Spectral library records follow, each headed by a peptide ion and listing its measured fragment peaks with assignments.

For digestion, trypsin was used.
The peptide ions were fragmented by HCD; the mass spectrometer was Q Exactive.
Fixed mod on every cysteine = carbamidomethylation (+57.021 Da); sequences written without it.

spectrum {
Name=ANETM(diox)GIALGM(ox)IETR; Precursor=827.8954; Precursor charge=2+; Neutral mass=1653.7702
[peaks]
906.4718, 100 y8
722.3500, 77 y6
835.4337, 39 y7
1076.5778, 35 y10
842.4731, 33 y8-CH4SO
186.0874, 24 b2
1239.6069, 24 y11
774.8698, 22
658.3531, 21 y6-CH4SO
272.1718, 20
276.1665, 18 y2
1340.6562, 18 y12
175.1191, 16 y1
771.4343, 16 y7-CH4SO
315.1301, 15 b3
732.2879, 15 b7-NH3
405.2125, 15 y3
1012.5854, 12 y10-CH4SO
518.2957, 12 y4
382.2086, 11
1019.5587, 10 y9
120.0810, 9
749.3107, 9 b7
721.3149, 9 a7
136.0759, 8
619.2043, 8 b6-NH3
1276.6560, 8 y12-CH4SO
636.2267, 8 b6
298.1028, 8 b3-NH3
1175.6130, 8 y11-CH4SO
704.2854, 7
1070.5112, 7
169.0609, 7 b2-NH3
803.3215, 7 b8-NH3
244.0928, 7 int(NE)
818.8888, 7 prec-H2O²⁺
665.3313, 7 y5
820.3506, 6 b8
601.1948, 6
766.3596, 6
731.2992, 6 b7-H2O
714.2754, 6
399.1502, 6 b4-NH3
792.3608, 6 a8
561.1974, 6 b5-H2O
544.1694, 5
416.1771, 5 b4
129.1026, 5
479.2276, 5
398.1663, 5 b4-H2O
265.0855, 5 int(TM(diox))
376.1169, 5
1104.5029, 5
433.1400, 4
1040.5054, 4
147.1130, 4
810.3666, 4
1160.5876, 4
916.4075, 4 b9-NH3
733.2822, 4
1105.0204, 4
242.1499, 4 int(GIA)
407.1952, 4
933.4390, 4 b9
322.1068, 4 int(TM(diox)G)
888.4427, 4
818.3922, 4
802.3326, 4 b8-H2O
845.4520, 4
381.1400, 4
579.2064, 4 b5
718.8574, 4
955.5711, 4
1469.7189, 4
546.2239, 4
1071.5295, 4
249.1596, 4
617.2598, 3
141.0658, 3
506.2278, 3
698.3448, 3
518.2276, 3
785.3027, 3
643.3505, 3
746.3787, 3
618.2222, 3 b6-H2O
918.4100, 3
776.3281, 3
625.3865, 3
435.1919, 3 int(TM(diox)GI)
158.0924, 3 a2
1470.7010, 3
327.1296, 3
488.2164, 3
197.1304, 3
811.3947, 3
143.1195, 3
591.2114, 3
219.1150, 3
191.1193, 3
}
How sure: 0.90